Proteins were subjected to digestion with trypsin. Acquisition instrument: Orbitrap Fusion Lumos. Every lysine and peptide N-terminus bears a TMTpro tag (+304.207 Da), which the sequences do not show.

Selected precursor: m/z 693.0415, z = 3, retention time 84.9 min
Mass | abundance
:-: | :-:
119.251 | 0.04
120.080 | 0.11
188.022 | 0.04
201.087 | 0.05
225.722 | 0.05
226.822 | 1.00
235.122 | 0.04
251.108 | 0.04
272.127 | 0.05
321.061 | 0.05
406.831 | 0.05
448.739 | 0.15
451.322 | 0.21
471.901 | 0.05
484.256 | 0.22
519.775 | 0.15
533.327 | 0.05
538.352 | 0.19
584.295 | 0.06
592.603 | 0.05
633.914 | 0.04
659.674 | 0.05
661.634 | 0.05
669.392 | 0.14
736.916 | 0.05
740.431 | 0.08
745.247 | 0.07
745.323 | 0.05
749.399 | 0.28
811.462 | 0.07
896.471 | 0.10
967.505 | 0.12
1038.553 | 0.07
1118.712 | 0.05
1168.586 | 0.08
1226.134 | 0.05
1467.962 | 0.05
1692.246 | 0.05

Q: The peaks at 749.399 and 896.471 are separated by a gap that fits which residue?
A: They sit 147.072 apart, and that matches phenylalanine (F) (residue mass 147.068).

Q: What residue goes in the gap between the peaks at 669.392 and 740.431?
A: It works out to 71.039, which fits alanine (A) (residue mass 71.037).

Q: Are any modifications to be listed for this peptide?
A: No modifications to list.

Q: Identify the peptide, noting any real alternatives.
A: VETDFAAEVAAMSK
Conf.: very high, 99%
Other contenders: none

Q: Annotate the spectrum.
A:
| m/z | ion |
|---|---|
| 120.080 | imm(F) |
| 272.127 | int AAE |
| 451.322 | y1 |
| 533.327 | b2 |
| 538.352 | y2 |
| 669.392 | y3 |
| 740.431 | y4 |
| 749.399 | b4 |
| 811.462 | y5 |
| 896.471 | b5 |
| 967.505 | b6 |
| 1038.553 | b7 |

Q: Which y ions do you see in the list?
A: y1, y2, y3, y4 and y5.

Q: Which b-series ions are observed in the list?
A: b2, b4, b5, b6 and b7.